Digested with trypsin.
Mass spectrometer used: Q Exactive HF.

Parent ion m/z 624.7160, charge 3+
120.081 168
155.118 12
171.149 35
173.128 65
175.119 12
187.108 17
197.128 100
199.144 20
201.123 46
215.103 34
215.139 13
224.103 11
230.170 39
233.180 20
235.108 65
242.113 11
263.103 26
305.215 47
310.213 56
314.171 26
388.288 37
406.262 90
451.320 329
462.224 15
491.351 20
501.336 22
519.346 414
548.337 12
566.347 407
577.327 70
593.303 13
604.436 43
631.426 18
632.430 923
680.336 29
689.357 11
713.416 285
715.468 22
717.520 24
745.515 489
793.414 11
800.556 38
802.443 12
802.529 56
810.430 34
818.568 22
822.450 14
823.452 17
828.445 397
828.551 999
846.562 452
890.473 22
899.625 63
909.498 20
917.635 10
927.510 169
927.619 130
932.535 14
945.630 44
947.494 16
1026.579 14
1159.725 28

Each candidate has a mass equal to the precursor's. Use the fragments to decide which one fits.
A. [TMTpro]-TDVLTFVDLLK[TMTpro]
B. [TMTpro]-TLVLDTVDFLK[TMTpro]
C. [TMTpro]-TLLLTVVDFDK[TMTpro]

Candidate C. Matched ions (b and y): 2 for A, 3 for B and 13 for C.

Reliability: firm, 99%
Marked peaks: 828.551 [b5-18]; 632.430 [b3]; 745.515 [b4]; 846.562 [b5]; 519.346 [b2]; 566.347 [y2]; 828.445 [y4]; 451.320 [y1]; 713.416 [y3]; 927.510 [y5]; 120.081 [imm(F)]; 927.619 [b6-18]; 197.128 [internal-LT-18]; 406.262 [b1]; 173.128 [internal-TV-28]; 235.108 [internal-DF-28]; 305.215 [cleaved tag]; 201.123 [internal-TV]; 945.630 [b6]; 604.436 [a3]; 171.149 [internal-VV-28]; 810.430 [y4-18]; 215.103 [internal-VD]; 1159.725 [b8]; 314.171 [internal-VVD]; 263.103 [internal-DF]; 717.520 [a4]; 818.568 [a5]; 501.336 [b2-18]; 491.351 [a2]; 909.498 [y5-18]; 199.144 [internal-VV]; 187.108 [internal-VD-28]; 1026.579 [y6]; 215.139 [internal-LT]; 548.337 [y2-18]; 917.635 [a6]